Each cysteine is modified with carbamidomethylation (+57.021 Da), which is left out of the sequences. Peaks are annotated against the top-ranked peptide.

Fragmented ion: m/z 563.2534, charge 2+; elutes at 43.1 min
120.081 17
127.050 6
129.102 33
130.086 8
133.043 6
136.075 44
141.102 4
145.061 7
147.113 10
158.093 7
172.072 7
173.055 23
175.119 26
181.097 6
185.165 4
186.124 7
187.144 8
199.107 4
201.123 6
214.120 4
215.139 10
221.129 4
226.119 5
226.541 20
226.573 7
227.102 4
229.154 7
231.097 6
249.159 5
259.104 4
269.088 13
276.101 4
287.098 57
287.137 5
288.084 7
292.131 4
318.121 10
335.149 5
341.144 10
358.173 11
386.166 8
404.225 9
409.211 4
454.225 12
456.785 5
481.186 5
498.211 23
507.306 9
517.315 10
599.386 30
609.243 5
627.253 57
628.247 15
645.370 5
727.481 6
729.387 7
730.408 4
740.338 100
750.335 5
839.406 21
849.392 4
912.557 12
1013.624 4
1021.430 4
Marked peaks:
* 133.04 = Imm-C(cam)
* 136.08 = Imm-Y
* 145.06 = a2
* 158.09 = y1-NH3
* 172.07 = internal GN
* 173.06 = b2
* 175.12 = y1
* 186.12 = internal NV-CO
* 214.12 = internal NV
* 259.10 = a3
* 269.09 = b3-H2O
* 287.10 = b3
* 318.12 = y2-NH3
* 335.15 = y2
* 358.17 = a4
* 386.17 = b4
* 481.19 = y3-NH3
* 498.21 = y3
* 609.24 = y4-H2O
* 627.25 = y4
* 740.34 = y5
* 839.41 = y6
Rank 1: DGNVLEYCR
Confidence in the match: almost certain, 99%
Modified residues: only the fixed ones
Chemical formula: C46H72N14O17S
Theoretical neutral mass: 1124.4921 Da
Mass error: +0.2 ppm
Backbone bonds with an ion: 7 of 8
Protein match: Aldo/keto reductase (CBS1_06085, A0ABX5QT99)
Protein positions: 196-204
Species: Fervidobacterium changbaicum
Neutral mass: 1124.492 Da
Order not fixed by the main ion series: D1-G2

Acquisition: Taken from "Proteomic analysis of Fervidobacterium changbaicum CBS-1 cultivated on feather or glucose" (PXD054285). organism=Fervidobacterium changbaicum. Digestion protease: trypsin. These spectra were measured on Orbitrap Exploris 480.